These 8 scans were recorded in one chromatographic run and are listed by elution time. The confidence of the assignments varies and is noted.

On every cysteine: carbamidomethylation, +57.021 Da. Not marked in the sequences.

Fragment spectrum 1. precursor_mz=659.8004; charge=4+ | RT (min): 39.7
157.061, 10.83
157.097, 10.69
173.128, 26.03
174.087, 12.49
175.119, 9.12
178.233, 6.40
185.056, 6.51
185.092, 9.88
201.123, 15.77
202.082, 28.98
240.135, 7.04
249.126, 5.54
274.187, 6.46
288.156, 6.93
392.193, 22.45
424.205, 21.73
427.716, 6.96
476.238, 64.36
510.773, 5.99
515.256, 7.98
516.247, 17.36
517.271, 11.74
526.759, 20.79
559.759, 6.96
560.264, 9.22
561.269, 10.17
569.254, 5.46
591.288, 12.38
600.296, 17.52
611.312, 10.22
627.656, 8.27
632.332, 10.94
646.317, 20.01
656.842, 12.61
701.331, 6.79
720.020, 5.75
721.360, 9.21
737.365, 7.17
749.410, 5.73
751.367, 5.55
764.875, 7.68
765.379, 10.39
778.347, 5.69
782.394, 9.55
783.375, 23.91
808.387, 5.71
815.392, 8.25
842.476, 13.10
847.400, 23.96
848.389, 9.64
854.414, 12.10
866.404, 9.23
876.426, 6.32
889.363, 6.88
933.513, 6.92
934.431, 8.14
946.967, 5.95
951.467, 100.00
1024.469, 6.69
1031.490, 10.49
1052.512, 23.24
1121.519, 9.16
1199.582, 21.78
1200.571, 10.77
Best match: NSSPRS[Phospho]PTNSSEIFTPAHEENVR - 50% or NSS[Phospho]PRSPTNSSEIFTPAHEENVR - 45%
Peak assignments under the best match:
157.061, 10.83 unassigned
157.097, 10.69 int. SP-CO
173.128, 26.03 unassigned
174.087, 12.49 a2
175.119, 9.12 y1
178.233, 6.40 unassigned
185.056, 6.51 b2-NH3
185.092, 9.88 int. SP
201.123, 15.77 unassigned
202.082, 28.98 b2
240.135, 7.04 unassigned
249.126, 5.54 int. FT
274.187, 6.46 y2
288.156, 6.93 unassigned
392.193, 22.45 y6++
424.205, 21.73 unassigned
427.716, 6.96 y7++
476.238, 64.36 y8++
510.773, 5.99 unassigned
515.256, 7.98 unassigned
516.247, 17.36 unassigned
517.271, 11.74 y4
526.759, 20.79 y9++
559.759, 6.96 unassigned
560.264, 9.22 unassigned
561.269, 10.17 unassigned
569.254, 5.46 unassigned
591.288, 12.38 y10-H2O++
600.296, 17.52 y10++
611.312, 10.22 unassigned
627.656, 8.27 unassigned
632.332, 10.94 unassigned
646.317, 20.01 y5
656.842, 12.61 y11++
701.331, 6.79 unassigned
720.020, 5.75 unassigned
721.360, 9.21 y12++
737.365, 7.17 unassigned
749.410, 5.73 unassigned
751.367, 5.55 unassigned
764.875, 7.68 y13++
765.379, 10.39 y13++ isotope
778.347, 5.69 unassigned
782.394, 9.55 unassigned
783.375, 23.91 y6
808.387, 5.71 y14++
815.392, 8.25 unassigned
842.476, 13.10 unassigned
847.400, 23.96 unassigned
848.389, 9.64 unassigned
854.414, 12.10 y7
866.404, 9.23 unassigned
876.426, 6.32 unassigned
889.363, 6.88 b8-H2O
933.513, 6.92 unassigned
934.431, 8.14 y8-NH3
946.967, 5.95 unassigned
951.467, 100.00 y8
1024.469, 6.69 unassigned
1031.490, 10.49 unassigned
1052.512, 23.24 y9
1121.519, 9.16 unassigned
1199.582, 21.78 y10
1200.571, 10.77 unassigned

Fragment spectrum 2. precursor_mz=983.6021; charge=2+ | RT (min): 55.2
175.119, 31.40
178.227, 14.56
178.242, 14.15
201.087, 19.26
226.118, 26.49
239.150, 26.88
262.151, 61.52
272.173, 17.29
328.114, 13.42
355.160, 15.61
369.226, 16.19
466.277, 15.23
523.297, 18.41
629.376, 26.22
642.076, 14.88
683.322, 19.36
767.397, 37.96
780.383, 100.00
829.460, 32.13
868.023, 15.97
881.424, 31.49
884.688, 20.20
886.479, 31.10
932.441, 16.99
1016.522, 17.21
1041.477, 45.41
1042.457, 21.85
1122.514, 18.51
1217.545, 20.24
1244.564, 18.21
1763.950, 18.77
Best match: unassigned

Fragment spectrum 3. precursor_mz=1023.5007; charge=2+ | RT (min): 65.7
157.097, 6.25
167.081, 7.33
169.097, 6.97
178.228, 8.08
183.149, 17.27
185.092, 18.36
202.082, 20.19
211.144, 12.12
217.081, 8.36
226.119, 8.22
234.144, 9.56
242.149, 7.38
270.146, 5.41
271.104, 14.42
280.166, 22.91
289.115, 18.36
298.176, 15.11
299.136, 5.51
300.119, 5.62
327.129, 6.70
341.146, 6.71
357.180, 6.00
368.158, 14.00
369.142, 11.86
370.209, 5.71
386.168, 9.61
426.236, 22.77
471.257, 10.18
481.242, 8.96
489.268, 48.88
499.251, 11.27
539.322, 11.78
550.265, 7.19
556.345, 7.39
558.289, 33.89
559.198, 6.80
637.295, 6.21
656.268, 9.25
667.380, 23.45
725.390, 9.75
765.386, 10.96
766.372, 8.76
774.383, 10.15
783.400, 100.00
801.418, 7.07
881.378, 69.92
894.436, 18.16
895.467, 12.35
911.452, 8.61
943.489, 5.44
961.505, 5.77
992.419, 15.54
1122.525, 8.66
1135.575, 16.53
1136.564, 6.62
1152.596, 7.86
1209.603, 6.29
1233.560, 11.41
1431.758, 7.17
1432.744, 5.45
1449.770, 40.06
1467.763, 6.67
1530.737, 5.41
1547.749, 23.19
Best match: SNSPLPSIQLQPQS[Phospho]PSASK - 98%
Peak assignments:
157.097, 6.25 int. SP-CO
167.081, 7.33 int. SP-H2O
169.097, 6.97 unassigned
178.228, 8.08 unassigned
183.149, 17.27 int. PL-CO
185.092, 18.36 int. SP
202.082, 20.19 b2
211.144, 12.12 int. PL
217.081, 8.36 unassigned
226.119, 8.22 int. QP
234.144, 9.56 y2
242.149, 7.38 int. IQ
270.146, 5.41 unassigned
271.104, 14.42 b3-H2O
280.166, 22.91 int. SPL-H2O
289.115, 18.36 b3
298.176, 15.11 int. SPL
299.136, 5.51 int. NSP
300.119, 5.62 unassigned
327.129, 6.70 unassigned
341.146, 6.71 unassigned
357.180, 6.00 unassigned
368.158, 14.00 b4-H2O
369.142, 11.86 b4-NH3
370.209, 5.71 int. QLQ
386.168, 9.61 b4
426.236, 22.77 int. PSIQ
471.257, 10.18 y5-H2O
481.242, 8.96 b5-H2O
489.268, 48.88 y5
499.251, 11.27 b5
539.322, 11.78 int. PSIQL
550.265, 7.19 unassigned
556.345, 7.39 unassigned
558.289, 33.89 y6-H3PO4
559.198, 6.80 unassigned
637.295, 6.21 unassigned
656.268, 9.25 y6
667.380, 23.45 int. PSIQLQ
725.390, 9.75 y14-H3PO4++
765.386, 10.96 unassigned
766.372, 8.76 unassigned
774.383, 10.15 y14++
783.400, 100.00 y8-H3PO4
801.418, 7.07 unassigned
881.378, 69.92 y8
894.436, 18.16 unassigned
895.467, 12.35 unassigned
911.452, 8.61 y9-H3PO4
943.489, 5.44 unassigned
961.505, 5.77 unassigned
992.419, 15.54 y9-NH3
1122.525, 8.66 y10
1135.575, 16.53 unassigned
1136.564, 6.62 unassigned
1152.596, 7.86 y11-H3PO4
1209.603, 6.29 unassigned
1233.560, 11.41 y11-NH3
1431.758, 7.17 unassigned
1432.744, 5.45 unassigned
1449.770, 40.06 y14-H3PO4
1467.763, 6.67 unassigned
1530.737, 5.41 y14-NH3
1547.749, 23.19 y14

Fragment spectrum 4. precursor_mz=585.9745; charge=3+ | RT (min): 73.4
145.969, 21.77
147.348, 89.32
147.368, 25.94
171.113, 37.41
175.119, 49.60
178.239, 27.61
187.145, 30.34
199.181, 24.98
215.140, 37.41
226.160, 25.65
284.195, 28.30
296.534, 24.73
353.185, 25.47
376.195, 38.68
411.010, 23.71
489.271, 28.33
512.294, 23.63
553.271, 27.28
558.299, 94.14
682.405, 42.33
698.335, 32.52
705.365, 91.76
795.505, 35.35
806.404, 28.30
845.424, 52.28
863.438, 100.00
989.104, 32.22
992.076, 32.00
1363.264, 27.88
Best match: LEKPLTIGTFS[Phospho]LNSR - 99%
Peak assignments:
145.969, 21.77 unassigned
147.348, 89.32 unassigned
147.368, 25.94 unassigned
171.113, 37.41 int. IG
175.119, 49.60 y1
178.239, 27.61 unassigned
187.145, 30.34 unassigned
199.181, 24.98 unassigned
215.140, 37.41 a2
226.160, 25.65 unassigned
284.195, 28.30 unassigned
296.534, 24.73 unassigned
353.185, 25.47 y6-H3PO4++
376.195, 38.68 y3
411.010, 23.71 unassigned
489.271, 28.33 y4
512.294, 23.63 unassigned
553.271, 27.28 unassigned
558.299, 94.14 y5-H3PO4
682.405, 42.33 b6
698.335, 32.52 unassigned
705.365, 91.76 y6-H3PO4
795.505, 35.35 b7
806.404, 28.30 y7-H3PO4
845.424, 52.28 unassigned
863.438, 100.00 y8-H3PO4
989.104, 32.22 unassigned
992.076, 32.00 unassigned
1363.264, 27.88 unassigned

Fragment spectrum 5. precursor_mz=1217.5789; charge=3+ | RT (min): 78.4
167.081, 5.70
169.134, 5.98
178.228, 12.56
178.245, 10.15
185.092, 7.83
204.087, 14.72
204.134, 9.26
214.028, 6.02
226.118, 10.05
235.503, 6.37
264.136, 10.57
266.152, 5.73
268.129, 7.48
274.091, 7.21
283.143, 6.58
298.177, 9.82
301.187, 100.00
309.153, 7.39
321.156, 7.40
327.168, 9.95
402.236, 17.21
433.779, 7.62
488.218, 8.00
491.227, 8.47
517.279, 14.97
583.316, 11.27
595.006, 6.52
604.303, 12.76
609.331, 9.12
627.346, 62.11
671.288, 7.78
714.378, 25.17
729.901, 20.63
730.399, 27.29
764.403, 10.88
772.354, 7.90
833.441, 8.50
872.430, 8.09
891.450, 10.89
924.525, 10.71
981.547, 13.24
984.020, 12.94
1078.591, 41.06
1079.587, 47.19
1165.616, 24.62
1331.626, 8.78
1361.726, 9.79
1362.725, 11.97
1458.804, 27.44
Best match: AMVADNSVGDIESPVTPST[Phospho]PGSPPVSPGPLSPGATPGK - 35% or AMVADNSVGDIESPVTPSTPGS[Phospho]PPVSPGPLSPGATPGK - 30% or AMVADNSVGDIESPVTPS[Phospho]TPGSPPVSPGPLSPGATPGK - 15% or AMVADNSVGDIES[Phospho]PVTPSTPGSPPVSPGPLSPGATPGK - 5% or something unlisted - 15%
Peak assignments under the best match:
167.081, 5.70 int. SP-H2O
169.134, 5.98 unassigned
178.228, 12.56 unassigned
178.245, 10.15 unassigned
185.092, 7.83 int. SP
204.087, 14.72 unassigned
204.134, 9.26 y2
214.028, 6.02 unassigned
226.118, 10.05 int. PGA
235.503, 6.37 unassigned
264.136, 10.57 unassigned
266.152, 5.73 unassigned
268.129, 7.48 unassigned
274.091, 7.21 unassigned
283.143, 6.58 unassigned
298.177, 9.82 int. PVT
301.187, 100.00 y3
309.153, 7.39 unassigned
321.156, 7.40 unassigned
327.168, 9.95 int. PGAT
402.236, 17.21 y4
433.779, 7.62 unassigned
488.218, 8.00 b5
491.227, 8.47 unassigned
517.279, 14.97 unassigned
583.316, 11.27 y13++
595.006, 6.52 unassigned
604.303, 12.76 unassigned
609.331, 9.12 y7-H2O
627.346, 62.11 y7
671.288, 7.78 b7-H2O
714.378, 25.17 y8
729.901, 20.63 y16++
730.399, 27.29 y16++ isotope
764.403, 10.88 y17-H2O++
772.354, 7.90 unassigned
833.441, 8.50 unassigned
872.430, 8.09 unassigned
891.450, 10.89 unassigned
924.525, 10.71 y10
981.547, 13.24 y11
984.020, 12.94 y22-H3PO4++
1078.591, 41.06 y12
1079.587, 47.19 y12 isotope
1165.616, 24.62 y13
1331.626, 8.78 unassigned
1361.726, 9.79 unassigned
1362.725, 11.97 unassigned
1458.804, 27.44 y16

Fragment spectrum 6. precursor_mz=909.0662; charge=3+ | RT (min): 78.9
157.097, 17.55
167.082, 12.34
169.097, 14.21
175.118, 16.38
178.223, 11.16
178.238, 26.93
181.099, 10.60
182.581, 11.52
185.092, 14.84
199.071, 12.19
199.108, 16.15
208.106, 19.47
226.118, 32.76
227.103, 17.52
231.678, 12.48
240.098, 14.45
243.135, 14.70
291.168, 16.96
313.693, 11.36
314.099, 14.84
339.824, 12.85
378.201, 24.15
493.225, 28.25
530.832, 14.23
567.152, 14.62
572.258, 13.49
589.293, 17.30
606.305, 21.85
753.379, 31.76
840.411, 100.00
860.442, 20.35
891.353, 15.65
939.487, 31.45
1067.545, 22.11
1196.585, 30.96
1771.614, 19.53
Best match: QPPSPQGS[Phospho]PEDDTLEQVSFLDSSGK - 50% or QPPS[Phospho]PQGSPEDDTLEQVSFLDSSGK - 35% or something unlisted - 15%
Peak assignments under the best match:
157.097, 17.55 int. PS-CO
167.082, 12.34 int. PS-H2O
169.097, 14.21 unassigned
175.118, 16.38 unassigned
178.223, 11.16 unassigned
178.238, 26.93 unassigned
181.099, 10.60 unassigned
182.581, 11.52 unassigned
185.092, 14.84 int. PS
199.071, 12.19 unassigned
199.108, 16.15 int. PE-CO
208.106, 19.47 b2-H2O
226.118, 32.76 b2
227.103, 17.52 int. PE
231.678, 12.48 unassigned
240.098, 14.45 unassigned
243.135, 14.70 int. LE
291.168, 16.96 y3
313.693, 11.36 unassigned
314.099, 14.84 unassigned
339.824, 12.85 unassigned
378.201, 24.15 y4
493.225, 28.25 y5
530.832, 14.23 unassigned
567.152, 14.62 unassigned
572.258, 13.49 unassigned
589.293, 17.30 y6-NH3
606.305, 21.85 y6
753.379, 31.76 y7
840.411, 100.00 y8
860.442, 20.35 unassigned
891.353, 15.65 unassigned
939.487, 31.45 y9
1067.545, 22.11 y10
1196.585, 30.96 y11
1771.614, 19.53 unassigned

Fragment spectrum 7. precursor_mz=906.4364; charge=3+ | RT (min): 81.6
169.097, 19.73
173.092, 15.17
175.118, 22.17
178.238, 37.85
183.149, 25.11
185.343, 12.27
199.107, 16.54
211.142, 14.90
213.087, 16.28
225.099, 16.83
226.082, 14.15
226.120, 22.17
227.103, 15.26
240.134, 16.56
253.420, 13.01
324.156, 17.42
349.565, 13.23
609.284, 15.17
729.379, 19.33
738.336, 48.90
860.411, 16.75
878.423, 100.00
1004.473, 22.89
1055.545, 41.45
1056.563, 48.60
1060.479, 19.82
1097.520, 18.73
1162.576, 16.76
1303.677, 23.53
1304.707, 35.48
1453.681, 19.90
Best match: none found

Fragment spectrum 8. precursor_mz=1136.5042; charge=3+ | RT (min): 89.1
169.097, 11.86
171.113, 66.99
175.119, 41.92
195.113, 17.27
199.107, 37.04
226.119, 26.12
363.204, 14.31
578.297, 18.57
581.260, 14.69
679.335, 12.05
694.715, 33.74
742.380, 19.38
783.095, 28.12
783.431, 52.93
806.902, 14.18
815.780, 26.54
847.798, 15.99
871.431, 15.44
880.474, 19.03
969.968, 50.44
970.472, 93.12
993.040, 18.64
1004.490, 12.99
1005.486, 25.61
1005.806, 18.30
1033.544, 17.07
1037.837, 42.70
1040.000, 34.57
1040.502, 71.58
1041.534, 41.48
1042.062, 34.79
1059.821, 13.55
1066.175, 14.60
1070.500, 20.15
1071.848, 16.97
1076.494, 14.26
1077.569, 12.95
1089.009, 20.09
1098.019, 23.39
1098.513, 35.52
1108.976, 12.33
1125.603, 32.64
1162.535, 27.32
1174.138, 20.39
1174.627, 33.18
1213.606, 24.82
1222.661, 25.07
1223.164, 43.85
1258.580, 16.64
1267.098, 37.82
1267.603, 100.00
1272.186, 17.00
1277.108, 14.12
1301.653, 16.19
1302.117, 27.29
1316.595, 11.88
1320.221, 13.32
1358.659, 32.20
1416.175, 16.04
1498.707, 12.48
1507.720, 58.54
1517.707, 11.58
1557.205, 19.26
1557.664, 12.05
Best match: TPPSNLS[Phospho]PIEDAS[Phospho]PTEELRQAAEMEELHR - 45% or TPPS[Phospho]NLSPIEDAS[Phospho]PTEELRQAAEMEELHR - 10% or something unlisted - 45%
Peak assignments under the best match:
169.097, 11.86 unassigned
171.113, 66.99 a2
175.119, 41.92 y1
195.113, 17.27 unassigned
199.107, 37.04 b2
226.119, 26.12 unassigned
363.204, 14.31 unassigned
578.297, 18.57 unassigned
581.260, 14.69 unassigned
679.335, 12.05 b7-H3PO4
694.715, 33.74 unassigned
742.380, 19.38 unassigned
783.095, 28.12 unassigned
783.431, 52.93 unassigned
806.902, 14.18 unassigned
815.780, 26.54 unassigned
847.798, 15.99 unassigned
871.431, 15.44 unassigned
880.474, 19.03 unassigned
969.968, 50.44 y16++
970.472, 93.12 y16++ isotope
993.040, 18.64 unassigned
1004.490, 12.99 y17-H3PO4++
1005.486, 25.61 unassigned
1005.806, 18.30 unassigned
1033.544, 17.07 unassigned
1037.837, 42.70 unassigned
1040.000, 34.57 y18-H3PO4++
1040.502, 71.58 y18-H3PO4++ isotope
1041.534, 41.48 unassigned
1042.062, 34.79 unassigned
1059.821, 13.55 unassigned
1066.175, 14.60 unassigned
1070.500, 20.15 unassigned
1071.848, 16.97 unassigned
1076.494, 14.26 unassigned
1077.569, 12.95 unassigned
1089.009, 20.09 y18++
1098.019, 23.39 unassigned
1098.513, 35.52 unassigned
1108.976, 12.33 unassigned
1125.603, 32.64 unassigned
1162.535, 27.32 unassigned
1174.138, 20.39 unassigned
1174.627, 33.18 unassigned
1213.606, 24.82 unassigned
1222.661, 25.07 unassigned
1223.164, 43.85 unassigned
1258.580, 16.64 y21-H2O++
1267.098, 37.82 y22-H3PO4++
1267.603, 100.00 y22-H3PO4++ isotope
1272.186, 17.00 unassigned
1277.108, 14.12 unassigned
1301.653, 16.19 unassigned
1302.117, 27.29 unassigned
1316.595, 11.88 unassigned
1320.221, 13.32 unassigned
1358.659, 32.20 unassigned
1416.175, 16.04 unassigned
1498.707, 12.48 unassigned
1507.720, 58.54 unassigned
1517.707, 11.58 unassigned
1557.205, 19.26 unassigned
1557.664, 12.05 unassigned

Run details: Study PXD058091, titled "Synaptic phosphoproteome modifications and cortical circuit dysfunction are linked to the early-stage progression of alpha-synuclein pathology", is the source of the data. The analysed material came from Mus musculus. Experimental condition: strain: C57; material: sensorimotor cortex homogenate; treatment: monomeric alpha-synuclein (control); time: 3 months post-injection; extract: phosphopeptide enrichment (PolyMAC). Proteolysis: trypsin. How were the spectra acquired? On Orbitrap Fusion Lumos, using HCD.